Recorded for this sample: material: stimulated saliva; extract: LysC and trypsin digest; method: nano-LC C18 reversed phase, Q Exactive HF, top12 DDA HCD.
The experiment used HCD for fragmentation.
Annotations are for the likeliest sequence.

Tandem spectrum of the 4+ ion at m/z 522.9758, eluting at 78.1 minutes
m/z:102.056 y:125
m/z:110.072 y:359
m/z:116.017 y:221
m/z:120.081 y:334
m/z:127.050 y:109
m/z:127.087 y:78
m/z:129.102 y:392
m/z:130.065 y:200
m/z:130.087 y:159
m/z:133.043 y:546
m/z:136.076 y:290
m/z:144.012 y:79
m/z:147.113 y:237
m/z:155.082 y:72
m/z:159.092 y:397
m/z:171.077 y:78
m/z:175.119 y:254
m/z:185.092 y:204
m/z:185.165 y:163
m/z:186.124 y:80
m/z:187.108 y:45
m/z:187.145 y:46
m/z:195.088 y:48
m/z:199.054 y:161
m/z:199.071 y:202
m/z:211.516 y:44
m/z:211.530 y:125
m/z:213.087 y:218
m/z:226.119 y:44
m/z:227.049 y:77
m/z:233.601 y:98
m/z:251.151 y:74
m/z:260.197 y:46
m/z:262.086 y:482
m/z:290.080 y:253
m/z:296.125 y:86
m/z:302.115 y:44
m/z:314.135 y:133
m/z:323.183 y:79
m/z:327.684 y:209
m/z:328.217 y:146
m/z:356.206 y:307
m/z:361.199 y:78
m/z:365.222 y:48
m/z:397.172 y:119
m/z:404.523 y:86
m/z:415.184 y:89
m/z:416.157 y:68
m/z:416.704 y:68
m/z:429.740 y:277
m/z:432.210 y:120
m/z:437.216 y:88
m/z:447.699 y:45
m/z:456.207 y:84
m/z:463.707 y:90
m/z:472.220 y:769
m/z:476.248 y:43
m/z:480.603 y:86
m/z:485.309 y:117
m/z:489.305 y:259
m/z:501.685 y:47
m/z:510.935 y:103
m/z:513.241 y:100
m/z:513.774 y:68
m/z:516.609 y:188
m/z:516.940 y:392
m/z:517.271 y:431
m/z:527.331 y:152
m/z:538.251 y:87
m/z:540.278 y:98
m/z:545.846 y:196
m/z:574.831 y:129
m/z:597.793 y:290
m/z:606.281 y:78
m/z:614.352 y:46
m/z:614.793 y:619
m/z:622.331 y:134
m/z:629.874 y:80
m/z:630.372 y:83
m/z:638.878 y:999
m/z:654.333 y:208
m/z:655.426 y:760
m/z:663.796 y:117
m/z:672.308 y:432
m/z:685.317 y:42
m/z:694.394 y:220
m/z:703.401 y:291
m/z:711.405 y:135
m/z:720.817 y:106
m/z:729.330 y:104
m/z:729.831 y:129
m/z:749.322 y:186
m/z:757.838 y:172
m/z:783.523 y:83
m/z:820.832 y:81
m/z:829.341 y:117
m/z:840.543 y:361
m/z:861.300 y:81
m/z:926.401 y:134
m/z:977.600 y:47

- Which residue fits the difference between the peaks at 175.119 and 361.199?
  The peaks are 186.080 apart, matching tryptophan (W) with residue mass 186.079.

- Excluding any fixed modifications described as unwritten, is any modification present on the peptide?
  Yes, report carbamidomethylation on C5 and carbamidomethylation on C11.

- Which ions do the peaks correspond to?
  472.220,y6²⁺
614.793,y8²⁺
133.043,imm C(cam)
672.308,y9²⁺
159.092,imm W
110.072,imm H
175.119,y1
213.087,b2
327.684,y4²⁺
185.092,a2
749.322,y11-NH3²⁺
757.838,y11²⁺
926.401,y6-NH3
314.135,b3
729.831,y10²⁺ M+1
102.056,imm E
397.172,b4-H2O
663.796,y9-NH3²⁺
829.341,y12-NH3²⁺
720.817,y10-NH3²⁺
729.330,y10²⁺
513.241,y7-NH3²⁺
463.707,y6-NH3²⁺
415.184,b4
296.125,b3-H2O
861.300,b8
606.281,y8-NH3²⁺
361.199,y2
416.157,int(NDW)

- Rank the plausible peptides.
  PDTTC[Carbamidomethyl]GNDWVC[Carbamidomethyl]EHRWR
Reliability: 99%
Lower-ranked matches: none close

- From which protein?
  Pancreatic alpha-amylase (AMY2A, P04746), residues 389 to 404; the same sequence is also encoded elsewhere (other genes: 4).

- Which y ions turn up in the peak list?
  y1, y2, y4, y6, y8, y9, y10 and y11.

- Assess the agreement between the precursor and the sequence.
  Calculated m/z: 522.9745; error: +2.4 ppm.